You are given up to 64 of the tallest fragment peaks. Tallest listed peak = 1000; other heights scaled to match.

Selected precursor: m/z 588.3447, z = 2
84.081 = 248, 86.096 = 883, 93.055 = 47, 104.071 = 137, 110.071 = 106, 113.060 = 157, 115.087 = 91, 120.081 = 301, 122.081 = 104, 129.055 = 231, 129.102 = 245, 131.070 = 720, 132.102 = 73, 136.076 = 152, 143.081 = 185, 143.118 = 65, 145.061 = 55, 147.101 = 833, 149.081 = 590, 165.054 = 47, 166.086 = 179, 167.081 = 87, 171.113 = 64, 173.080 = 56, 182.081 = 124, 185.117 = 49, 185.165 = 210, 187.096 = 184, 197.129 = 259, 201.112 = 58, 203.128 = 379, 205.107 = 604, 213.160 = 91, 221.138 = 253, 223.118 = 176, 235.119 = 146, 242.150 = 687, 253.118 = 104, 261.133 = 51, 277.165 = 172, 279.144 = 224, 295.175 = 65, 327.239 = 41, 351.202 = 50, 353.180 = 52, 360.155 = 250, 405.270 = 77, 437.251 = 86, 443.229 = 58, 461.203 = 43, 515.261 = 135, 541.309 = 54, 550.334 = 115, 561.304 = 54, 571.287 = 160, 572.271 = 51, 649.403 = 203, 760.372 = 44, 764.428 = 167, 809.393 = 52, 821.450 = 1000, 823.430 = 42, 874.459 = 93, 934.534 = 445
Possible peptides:
- AAVIGDVIRVY (high)
Mods: none
Elemental formula: C54H90N14O15
Calculated mass: 1174.6710 Da
Precursor error: +3.3 ppm
Bond coverage: 8 of 10
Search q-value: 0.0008
Protein's organism: Homo sapiens
Residues the ladder does not order: R9-V10
Peak assignments:
* 821.450 = y7
* 86.096 = L/I immonium
* 242.150 = b3
* 934.534 = y8
* 649.403 = y5
* 143.081 = b2
* 764.428 = y6
* 136.076 = Y immonium
* 182.081 = y1
* 550.334 = y4
* 115.087 = a2
* 437.251 = y3

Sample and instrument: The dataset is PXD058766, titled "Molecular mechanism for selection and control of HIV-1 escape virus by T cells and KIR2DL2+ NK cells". The study's record names Homo sapiens and Human immunodeficiency virus 1. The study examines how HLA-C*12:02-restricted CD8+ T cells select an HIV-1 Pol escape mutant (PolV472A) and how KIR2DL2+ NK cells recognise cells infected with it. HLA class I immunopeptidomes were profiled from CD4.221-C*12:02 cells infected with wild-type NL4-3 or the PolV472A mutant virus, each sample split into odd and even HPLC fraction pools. HLA class I-peptide complexes immunoprecipitated with W6/32 from infected cells, acid-eluted, RP-HPLC pre-fractionated into odd/even pools; nanoLC C18 60 min gradient, Q Exactive HF-X DDA, HCD. Experimental condition: strain: CD4.221-C*12:02; material: B lymphoblastoid cells; treatment: HIV-1 NL4-3 PolV472A infection; genotype: virus Pol V472A mutant; time: 3 days post infection; extract: HLA class I peptides (W6/32 immunoprecipitation); fraction: odd fraction pool. Peptides analyzed as is, no protease digest.